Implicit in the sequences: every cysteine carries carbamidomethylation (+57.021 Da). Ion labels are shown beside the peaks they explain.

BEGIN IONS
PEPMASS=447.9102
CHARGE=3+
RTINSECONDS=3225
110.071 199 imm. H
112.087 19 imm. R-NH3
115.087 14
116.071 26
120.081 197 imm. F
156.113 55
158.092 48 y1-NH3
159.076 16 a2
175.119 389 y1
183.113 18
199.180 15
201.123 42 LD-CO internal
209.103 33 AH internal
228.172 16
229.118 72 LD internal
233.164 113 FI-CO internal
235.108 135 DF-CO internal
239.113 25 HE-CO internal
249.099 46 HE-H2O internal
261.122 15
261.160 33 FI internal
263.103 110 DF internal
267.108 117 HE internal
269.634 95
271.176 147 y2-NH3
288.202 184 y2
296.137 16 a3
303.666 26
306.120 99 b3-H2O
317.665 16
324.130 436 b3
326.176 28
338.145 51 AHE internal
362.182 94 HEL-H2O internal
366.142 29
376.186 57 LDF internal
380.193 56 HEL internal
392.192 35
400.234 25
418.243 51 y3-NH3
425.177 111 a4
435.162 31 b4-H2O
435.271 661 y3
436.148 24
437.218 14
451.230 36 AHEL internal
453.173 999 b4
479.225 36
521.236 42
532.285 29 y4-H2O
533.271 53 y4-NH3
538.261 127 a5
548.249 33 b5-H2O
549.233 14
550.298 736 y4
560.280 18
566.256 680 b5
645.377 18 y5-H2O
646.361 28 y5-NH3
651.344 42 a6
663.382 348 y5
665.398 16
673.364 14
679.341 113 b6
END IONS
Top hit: DAHELILDFIR [0.99]
Chemical formula: C61H96N16O18; Calculated mass: 1340.7089 Da; Error: -0.1 ppm; Explained intensity: 92%; Bond coverage: 8 of 10; Observed mass: 1340.709 Da; Order not shown by the fragments: D1-H3

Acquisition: Sample details: run type: standard. Which fragmentation method? HCD. Origin: chemical peptide synthesis.